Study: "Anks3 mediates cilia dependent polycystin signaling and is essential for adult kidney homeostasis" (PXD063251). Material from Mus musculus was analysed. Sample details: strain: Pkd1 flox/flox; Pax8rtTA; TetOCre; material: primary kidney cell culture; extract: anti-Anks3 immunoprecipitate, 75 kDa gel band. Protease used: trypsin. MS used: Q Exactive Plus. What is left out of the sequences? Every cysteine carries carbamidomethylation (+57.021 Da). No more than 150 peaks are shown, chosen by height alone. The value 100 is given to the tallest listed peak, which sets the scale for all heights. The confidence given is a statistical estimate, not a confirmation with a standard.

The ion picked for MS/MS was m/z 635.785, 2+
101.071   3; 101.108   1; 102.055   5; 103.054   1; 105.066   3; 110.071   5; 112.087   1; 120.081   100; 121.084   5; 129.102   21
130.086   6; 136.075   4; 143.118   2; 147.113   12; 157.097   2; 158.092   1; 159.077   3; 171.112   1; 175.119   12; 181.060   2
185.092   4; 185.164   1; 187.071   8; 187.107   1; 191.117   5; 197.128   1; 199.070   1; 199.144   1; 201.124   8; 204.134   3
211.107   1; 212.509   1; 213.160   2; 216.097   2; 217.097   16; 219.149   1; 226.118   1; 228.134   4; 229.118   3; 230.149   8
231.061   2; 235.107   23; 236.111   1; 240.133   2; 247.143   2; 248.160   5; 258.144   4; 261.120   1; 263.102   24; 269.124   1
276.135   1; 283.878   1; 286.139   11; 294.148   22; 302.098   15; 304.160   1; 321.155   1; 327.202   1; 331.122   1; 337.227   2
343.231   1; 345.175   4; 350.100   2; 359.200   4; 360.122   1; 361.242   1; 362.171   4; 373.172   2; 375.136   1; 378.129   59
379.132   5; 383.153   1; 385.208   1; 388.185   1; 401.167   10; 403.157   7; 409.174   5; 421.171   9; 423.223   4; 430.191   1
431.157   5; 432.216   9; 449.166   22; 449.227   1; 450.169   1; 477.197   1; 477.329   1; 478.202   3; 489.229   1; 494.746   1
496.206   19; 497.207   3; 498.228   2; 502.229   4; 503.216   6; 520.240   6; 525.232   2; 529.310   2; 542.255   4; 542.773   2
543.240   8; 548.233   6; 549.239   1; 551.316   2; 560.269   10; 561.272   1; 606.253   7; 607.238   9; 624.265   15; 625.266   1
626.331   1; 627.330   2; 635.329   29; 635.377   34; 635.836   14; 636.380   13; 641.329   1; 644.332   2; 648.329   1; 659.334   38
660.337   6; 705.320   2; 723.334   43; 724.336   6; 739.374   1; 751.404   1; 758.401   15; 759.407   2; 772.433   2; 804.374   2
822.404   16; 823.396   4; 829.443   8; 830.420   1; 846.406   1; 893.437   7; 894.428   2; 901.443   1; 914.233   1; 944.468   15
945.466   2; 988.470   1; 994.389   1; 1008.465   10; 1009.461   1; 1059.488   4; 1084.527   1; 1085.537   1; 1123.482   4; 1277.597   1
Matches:
1) FDDAVVQSDM(+15.99)K | 99%
Mods: oxidation on M10; Chemical formula: C53H83N13O21S; Calculated mass: 1269.5547 Da; Protein: Heat shock cognate 71 kDa protein (Hspa8, P63017); Organism: Mus musculus; Stretches of unproven order: none
Fragment assignments: Imm-Q 101.071, Imm-K 101.108, Imm-F 120.081, Imm-F isotope 121.084, y1-H2O 129.102, y1-NH3 130.086, int AV-CO 143.118, y1 147.113, int DA-CO 159.077, int AV 171.112, int DA 187.071, int VV 199.144, int QS 216.097, int VQ 228.134, y2-CH4SO 230.149, int DD 231.061, a2 235.107, a2 isotope 236.111, b2 263.102, y2-H2O 276.135, int DAV 286.139, y2 294.148, int DDA 302.098, int VVQ 327.202, int QSD 331.122, y3-CH4SO 345.175, int SDM(+15.99) 350.100, b3-H2O 360.122, y6++ 362.171, b3 378.129, b3 isotope 379.132, int DAVV 385.208, int DDAV 401.167, y3 409.174, a4 421.171, int VQSD 430.191, b4-H2O 431.157, b4 449.166, b4 isotope 450.169, y4 496.206, y4 isotope 497.207, a5 520.240, b5 548.233, b5 isotope 549.239, y5-CH4SO 560.269, y5-CH4SO isotope 561.272, y5-H2O 606.253, y5-NH3 607.238, y5 624.265, y5 isotope 625.266, y6-CH4SO 659.334, y6-CH4SO isotope 660.337, y6-H2O 705.320, y6 723.334, y6 isotope 724.336, y7-CH4SO 758.401, y7-CH4SO isotope 759.407, y7 822.404, y8-CH4SO 829.443, y8 893.437, y9-CH4SO 944.468, y9-CH4SO isotope 945.466, y9 1008.465, y9 isotope 1009.461, y10-CH4SO 1059.488, y10 1123.482